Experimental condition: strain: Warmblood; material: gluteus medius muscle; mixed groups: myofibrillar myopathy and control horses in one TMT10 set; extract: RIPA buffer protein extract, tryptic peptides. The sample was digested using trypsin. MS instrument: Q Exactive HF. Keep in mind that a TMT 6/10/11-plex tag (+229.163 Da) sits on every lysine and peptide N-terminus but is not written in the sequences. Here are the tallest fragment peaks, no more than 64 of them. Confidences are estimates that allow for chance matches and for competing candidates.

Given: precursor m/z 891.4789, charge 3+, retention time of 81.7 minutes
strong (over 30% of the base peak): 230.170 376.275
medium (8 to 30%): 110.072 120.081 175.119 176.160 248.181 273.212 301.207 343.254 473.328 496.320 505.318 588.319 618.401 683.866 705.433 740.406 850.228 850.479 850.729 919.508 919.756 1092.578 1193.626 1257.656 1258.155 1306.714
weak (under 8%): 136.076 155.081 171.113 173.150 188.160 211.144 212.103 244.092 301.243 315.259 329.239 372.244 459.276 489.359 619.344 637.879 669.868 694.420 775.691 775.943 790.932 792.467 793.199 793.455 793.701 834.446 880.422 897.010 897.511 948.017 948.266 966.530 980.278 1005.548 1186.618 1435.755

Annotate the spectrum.
y(1) +R at 175.119 | y(8) at 1005.548 | y(9) +S at 1092.578 | y(10) +T at 1193.626 | y(11) +I at 1306.714 | y(12) +E at 1435.755 | y(13)++ +K at 897.010 | y(18)++ at 1186.618 | b(1) +A at 301.207 | b(2) +A at 372.244 | b(3) +S at 459.276 | b(4) +E at 588.319 | b(6) +YE at 880.422 | b(7)++ +K at 619.344 | b(8)++ +E at 683.866 | b(9)++ +I at 740.406 | b(10)++ +T at 790.932 | b(11)++ +S at 834.446 | a(1) at 273.212 | imm F at 120.081 | imm Y at 136.076 | intact tag at 230.170 | y(13)++ iso1 at 897.511

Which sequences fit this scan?
  AASEYEKEITSLQNSFQLR 0.99

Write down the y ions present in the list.
y1, y8, y9, y10, y11, y12, y13 and y18.